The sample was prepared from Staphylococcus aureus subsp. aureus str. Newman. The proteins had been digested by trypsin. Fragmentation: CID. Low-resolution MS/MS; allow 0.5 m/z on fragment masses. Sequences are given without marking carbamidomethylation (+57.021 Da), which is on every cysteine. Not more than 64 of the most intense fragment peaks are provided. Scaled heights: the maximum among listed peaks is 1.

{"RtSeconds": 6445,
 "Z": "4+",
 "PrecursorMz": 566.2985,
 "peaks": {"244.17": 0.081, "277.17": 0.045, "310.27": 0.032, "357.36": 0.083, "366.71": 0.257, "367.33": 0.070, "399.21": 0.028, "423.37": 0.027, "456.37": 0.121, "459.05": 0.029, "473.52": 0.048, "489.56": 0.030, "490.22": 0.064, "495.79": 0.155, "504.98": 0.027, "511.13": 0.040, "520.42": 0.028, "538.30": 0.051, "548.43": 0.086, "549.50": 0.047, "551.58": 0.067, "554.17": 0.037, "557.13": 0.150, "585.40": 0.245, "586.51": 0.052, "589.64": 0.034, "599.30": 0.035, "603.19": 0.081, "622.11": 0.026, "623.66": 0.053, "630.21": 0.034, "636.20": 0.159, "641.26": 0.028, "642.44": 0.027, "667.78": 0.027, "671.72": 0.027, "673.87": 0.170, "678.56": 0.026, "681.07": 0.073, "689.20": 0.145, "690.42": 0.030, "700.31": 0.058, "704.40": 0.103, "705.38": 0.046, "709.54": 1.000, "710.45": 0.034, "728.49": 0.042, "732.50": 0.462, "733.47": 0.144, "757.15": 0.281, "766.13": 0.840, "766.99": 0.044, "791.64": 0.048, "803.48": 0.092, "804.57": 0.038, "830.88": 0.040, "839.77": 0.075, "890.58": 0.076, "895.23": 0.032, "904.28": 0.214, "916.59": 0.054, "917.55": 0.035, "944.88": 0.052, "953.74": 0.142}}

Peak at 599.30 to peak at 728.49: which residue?
gap=129.19; residue=glutamate (E); residue mass=129.04

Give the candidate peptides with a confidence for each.
RISEIEKMEEDGLFEVLPK - 99%

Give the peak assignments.
ion	m/z
y_2	244.17
y_3 or b_3	357.36
y_6 2+	366.71
y_4	456.37
y_5	585.40
y_5 M+1	586.51
b_5	599.30
b_15 3+	603.19
y_16 3+ or b_16 3+	636.20
b_17 3+	673.87
b_11 2+	681.07
b_12 2+	709.54
b_6	728.49
y_6	732.50
y_6 M+1	733.47
b_13-H2O 2+	757.15
b_13 2+	766.13
b_15 2+	904.28
y_16 2+ or b_16 2+	953.74

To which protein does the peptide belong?
Small ribosomal subunit protein uS2 (rpsB, A6QGF6), residues 113 to 131.